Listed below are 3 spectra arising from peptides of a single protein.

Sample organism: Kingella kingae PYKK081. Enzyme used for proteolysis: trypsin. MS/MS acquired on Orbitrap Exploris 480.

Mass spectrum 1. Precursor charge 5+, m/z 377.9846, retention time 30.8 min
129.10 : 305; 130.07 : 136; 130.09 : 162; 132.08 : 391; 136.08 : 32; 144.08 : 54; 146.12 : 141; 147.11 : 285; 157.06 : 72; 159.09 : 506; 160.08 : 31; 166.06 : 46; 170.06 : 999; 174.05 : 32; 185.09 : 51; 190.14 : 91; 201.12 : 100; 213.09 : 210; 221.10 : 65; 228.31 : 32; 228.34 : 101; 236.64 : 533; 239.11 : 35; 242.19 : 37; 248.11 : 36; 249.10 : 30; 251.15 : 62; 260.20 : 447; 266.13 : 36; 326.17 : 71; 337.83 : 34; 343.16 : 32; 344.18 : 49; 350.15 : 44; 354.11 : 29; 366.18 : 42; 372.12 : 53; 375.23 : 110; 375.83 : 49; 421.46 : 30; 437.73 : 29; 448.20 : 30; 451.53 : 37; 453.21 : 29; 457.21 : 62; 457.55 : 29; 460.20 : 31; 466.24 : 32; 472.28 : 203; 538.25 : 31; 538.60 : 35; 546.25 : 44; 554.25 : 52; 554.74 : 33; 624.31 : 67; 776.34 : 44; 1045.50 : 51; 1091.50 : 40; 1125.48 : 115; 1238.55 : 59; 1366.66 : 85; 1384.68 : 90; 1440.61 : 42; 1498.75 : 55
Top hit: WSDIHTTNGHQHPDLK
Assignment confidence: 99%
Labelled peaks:
mz,ion
129.10,y1-H2O
130.09,y1-NH3
147.11,y1
159.09,imm(W)
236.64,y4 2+
242.19,y2-H2O
260.20,y2
326.17,int PDL
350.15,int HPD
366.18,int DIH
375.23,y3
437.73,y7 2+
453.21,int SDIH
466.24,y8 2+
472.28,y4
624.31,y11 2+
1366.66,y12-H2O
1384.68,y12

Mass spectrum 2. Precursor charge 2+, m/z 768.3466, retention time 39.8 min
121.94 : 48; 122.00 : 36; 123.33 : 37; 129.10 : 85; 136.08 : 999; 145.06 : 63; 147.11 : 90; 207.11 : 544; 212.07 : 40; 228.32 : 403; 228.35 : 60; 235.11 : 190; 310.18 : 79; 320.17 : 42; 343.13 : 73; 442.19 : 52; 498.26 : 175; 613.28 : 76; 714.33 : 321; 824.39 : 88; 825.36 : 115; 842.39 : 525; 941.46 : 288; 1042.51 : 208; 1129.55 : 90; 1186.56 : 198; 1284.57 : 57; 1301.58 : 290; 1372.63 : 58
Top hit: YADGSTVQTDSTYK
Assignment confidence: 99%
Labelled peaks:
mz,ion
129.10,y1-H2O
136.08,imm(Y)
145.06,int GS
147.11,y1
207.11,a2
235.11,b2
310.18,y2
498.26,y4
613.28,y5
714.33,y6
824.39,y7-H2O
825.36,y7-NH3
842.39,y7
941.46,y8
1042.51,y9
1129.55,y10
1186.56,y11
1284.57,y12-NH3
1301.58,y12
1372.63,y13

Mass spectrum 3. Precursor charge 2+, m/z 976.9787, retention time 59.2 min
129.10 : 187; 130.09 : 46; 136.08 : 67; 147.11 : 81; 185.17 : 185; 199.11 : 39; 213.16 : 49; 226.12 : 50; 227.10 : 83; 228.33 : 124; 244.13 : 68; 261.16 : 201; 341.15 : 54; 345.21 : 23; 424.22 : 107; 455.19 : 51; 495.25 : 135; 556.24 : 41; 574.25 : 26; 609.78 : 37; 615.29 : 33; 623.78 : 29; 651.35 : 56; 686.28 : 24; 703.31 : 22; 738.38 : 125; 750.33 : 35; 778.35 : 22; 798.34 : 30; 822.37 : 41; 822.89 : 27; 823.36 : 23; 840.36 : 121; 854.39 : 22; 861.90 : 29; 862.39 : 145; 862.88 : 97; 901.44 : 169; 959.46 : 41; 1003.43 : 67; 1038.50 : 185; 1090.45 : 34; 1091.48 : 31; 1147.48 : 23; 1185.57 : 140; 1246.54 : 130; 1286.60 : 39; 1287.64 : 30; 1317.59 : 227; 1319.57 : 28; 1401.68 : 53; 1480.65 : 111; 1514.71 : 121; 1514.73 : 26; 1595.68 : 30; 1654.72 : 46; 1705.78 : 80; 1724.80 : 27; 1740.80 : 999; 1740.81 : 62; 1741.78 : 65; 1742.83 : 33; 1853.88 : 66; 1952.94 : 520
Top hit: VLPENNTFHYSGVAYNK
Assignment confidence: 99%
Labelled peaks:
mz,ion
129.10,y1-H2O
130.09,y1-NH3
136.08,imm(Y)
147.11,y1
185.17,a2
199.11,int PE-CO
213.16,b2
227.10,int PE
244.13,y2-NH3
261.16,y2
341.15,int PEN
424.22,y3
455.19,int PENN
495.25,y4
556.24,int PENNT
651.35,y6
738.38,y7
822.37,y14 2+
861.90,y15-H2O 2+
862.39,y15-NH3 2+
901.44,y8
1038.50,y9
1185.57,y10
1286.60,y11
1514.71,y13
1740.80,y15
1853.88,y16

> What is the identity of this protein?
Factor H binding protein-like C-terminal domain-containing protein (NCTC10529_01327, A0AAX2J5H2).

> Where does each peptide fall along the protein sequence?
YADGSTVQTDSTYK (166-179), VLPENNTFHYSGVAYNK (220-236), WSDIHTTNGHQHPDLK (273-288).

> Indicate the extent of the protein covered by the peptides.
Coverage: 47 of 353 residues, 13%.